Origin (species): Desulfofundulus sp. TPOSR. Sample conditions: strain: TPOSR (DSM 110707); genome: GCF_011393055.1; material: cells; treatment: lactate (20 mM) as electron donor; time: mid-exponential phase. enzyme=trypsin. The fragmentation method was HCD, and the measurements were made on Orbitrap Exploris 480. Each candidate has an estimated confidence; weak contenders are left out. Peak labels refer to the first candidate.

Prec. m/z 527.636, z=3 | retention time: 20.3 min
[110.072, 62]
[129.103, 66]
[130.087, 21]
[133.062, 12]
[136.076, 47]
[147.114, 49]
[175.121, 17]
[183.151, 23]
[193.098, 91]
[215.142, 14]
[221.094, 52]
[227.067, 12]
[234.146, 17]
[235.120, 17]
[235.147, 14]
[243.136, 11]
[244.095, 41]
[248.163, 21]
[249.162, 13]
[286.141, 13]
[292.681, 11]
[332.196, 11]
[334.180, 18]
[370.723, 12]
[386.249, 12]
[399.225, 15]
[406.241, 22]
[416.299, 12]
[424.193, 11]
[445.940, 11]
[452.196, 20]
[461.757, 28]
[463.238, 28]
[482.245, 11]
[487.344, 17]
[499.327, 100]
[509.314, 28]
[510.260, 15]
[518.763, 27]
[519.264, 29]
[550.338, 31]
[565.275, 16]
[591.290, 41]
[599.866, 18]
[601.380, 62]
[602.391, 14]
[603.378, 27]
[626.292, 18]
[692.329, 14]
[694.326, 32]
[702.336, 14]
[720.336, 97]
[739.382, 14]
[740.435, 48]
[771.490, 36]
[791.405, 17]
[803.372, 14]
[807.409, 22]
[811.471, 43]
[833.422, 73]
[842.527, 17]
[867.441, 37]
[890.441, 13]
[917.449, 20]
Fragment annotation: [(175.121, "y1"), (416.299, "y3"), (487.344, "y4"), (601.380, "y5"), (771.490, "y7"), (386.249, "y7²⁺"), (842.527, "y8"), (550.338, "y11²⁺"), (599.866, "y12²⁺"), (445.940, "y13³⁺"), (482.245, "b5"), (626.292, "b7"), (739.382, "b8"), (867.441, "b10"), (292.681, "y5-NH3²⁺"), (110.072, "imm H")]
Suggested sequence: SSAHVGSLAGLNALKR
Reliability: very strong, 99%
PTMs: none
Molecular formula: C67H117N23O21
Calculated monoisotopic mass: 1579.8794 Da
Bonds covered: 11 of 15
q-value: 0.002
Measured neutral mass: 1579.886 Da